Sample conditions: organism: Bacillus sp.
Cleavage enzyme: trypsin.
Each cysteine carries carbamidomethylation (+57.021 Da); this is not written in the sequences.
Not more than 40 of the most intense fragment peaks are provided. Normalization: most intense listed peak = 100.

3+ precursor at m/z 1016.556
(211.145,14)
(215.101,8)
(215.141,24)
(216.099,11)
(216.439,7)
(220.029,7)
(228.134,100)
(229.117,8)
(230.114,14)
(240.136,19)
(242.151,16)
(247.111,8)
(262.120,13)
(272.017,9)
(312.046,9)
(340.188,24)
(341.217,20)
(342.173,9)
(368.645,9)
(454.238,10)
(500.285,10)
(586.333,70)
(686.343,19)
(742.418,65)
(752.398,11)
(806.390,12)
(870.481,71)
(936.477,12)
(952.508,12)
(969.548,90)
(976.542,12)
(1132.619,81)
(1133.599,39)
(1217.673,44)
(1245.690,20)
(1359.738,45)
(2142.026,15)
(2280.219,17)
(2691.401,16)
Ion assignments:
* 230.114 = y2
* 586.333 = y5
* 742.418 = y7
* 870.481 = y8
* 969.548 = y9
* 1132.619 = y10
* 1245.690 = y11
* 1359.738 = y12
* 1217.673 = b11
* 952.508 = y9-NH3
* 211.145 = b2-NH3
* 215.101 = int VD
* 215.141 = int TI
* 216.099 = int TN
* 228.134 = int NI
* 242.151 = int GLA
* 341.217 = int GLAV
Rank 1: VKYTVNQTIGLAVDSVNIYVQGVRVTNP (fairly high, 90%)
Modified residues: none | Chemical formula: C136H223N37O42 | Monoisotopic mass: 3046.6451 Da | Stretches of unproven order: V1-L11, A12-V16, G22-V23, R24-T26, N27-P28